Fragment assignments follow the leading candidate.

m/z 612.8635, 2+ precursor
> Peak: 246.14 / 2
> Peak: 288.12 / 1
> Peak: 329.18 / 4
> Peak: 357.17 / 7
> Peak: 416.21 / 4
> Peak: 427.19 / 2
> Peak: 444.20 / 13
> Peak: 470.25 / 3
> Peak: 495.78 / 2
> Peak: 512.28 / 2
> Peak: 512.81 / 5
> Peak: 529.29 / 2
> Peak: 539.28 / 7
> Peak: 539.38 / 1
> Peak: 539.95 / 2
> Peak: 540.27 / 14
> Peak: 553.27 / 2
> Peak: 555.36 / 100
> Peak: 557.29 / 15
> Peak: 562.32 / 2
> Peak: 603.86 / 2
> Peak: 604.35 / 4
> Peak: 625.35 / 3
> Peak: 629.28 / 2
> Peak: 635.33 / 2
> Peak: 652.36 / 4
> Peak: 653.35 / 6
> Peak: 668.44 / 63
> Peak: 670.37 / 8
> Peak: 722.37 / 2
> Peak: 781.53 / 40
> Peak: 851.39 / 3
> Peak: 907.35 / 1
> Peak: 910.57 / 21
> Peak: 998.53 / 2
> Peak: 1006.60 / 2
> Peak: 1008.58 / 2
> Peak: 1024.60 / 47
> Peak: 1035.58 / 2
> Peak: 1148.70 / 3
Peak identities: y5 555.36, y6 +L 668.44, y7 +L 781.53, y8 +E 910.57, y9 +N 1024.60, y9²⁺ 512.81, b4 444.20, b5 +L 557.29, b6 +L 670.37, y9-H2O 1006.60, b5-H2O 539.28, b5-NH3 540.27, b6-H2O 652.36, b6-NH3 653.35, a4 416.21, a5 529.29, precursor-H2O²⁺ 603.86, precursor-NH3²⁺ 604.35, int INE 357.17, int INEL 470.25
Best match: SINELLPLLGR (99%)
Modifications: none
Formula: C55H97N15O16
Mass error: -9.2 ppm
Share of listed intensity explained: 90%
Organism: Periconia digitata
Precursor neutral mass: 1223.712 Da
Order not shown by the fragments: S1-I2, P7-R11

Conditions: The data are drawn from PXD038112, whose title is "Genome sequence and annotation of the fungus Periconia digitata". Sample source (organism): Periconia digitata. Recorded for this sample: strain: Y3 (CNCM I-4278); material: mycelium. The sample was digested using trypsin. Spectrometer: timsTOF Pro.